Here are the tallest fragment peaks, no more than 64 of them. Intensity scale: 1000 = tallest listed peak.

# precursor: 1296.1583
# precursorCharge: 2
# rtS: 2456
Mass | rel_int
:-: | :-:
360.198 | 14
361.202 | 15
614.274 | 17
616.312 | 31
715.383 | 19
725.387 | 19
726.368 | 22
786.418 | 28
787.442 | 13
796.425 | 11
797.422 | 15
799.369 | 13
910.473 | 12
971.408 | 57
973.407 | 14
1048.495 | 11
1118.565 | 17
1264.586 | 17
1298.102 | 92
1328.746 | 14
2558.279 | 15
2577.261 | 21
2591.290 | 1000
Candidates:
1. VEQGEAGQGDPPVSLDLIAVNAAGQR	highly likely
PTMs: none
Formula: C109H179N33O40
Precursor error: +1.3 ppm
Matched intensity: 81%
Bonds covered: 8 of 25
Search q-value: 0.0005
Species: Caulobacter vibrioides
Precursor neutral mass: 2590.302 Da
Labelled peaks: 360.198 -> y3 | 614.274 -> b6 | 616.312 -> y6 | 715.383 -> y7 | 786.418 -> y8 | 799.369 -> b8 | 971.408 -> b10 | 1264.586 -> b13 | 2591.290 -> precursor

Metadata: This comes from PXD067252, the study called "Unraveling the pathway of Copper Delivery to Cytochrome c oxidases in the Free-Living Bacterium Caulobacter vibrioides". Origin (species): Caulobacter vibrioides NA1000. The peptides result from digestion with trypsin. Tandem mass spectra were obtained on timsTOF Pro.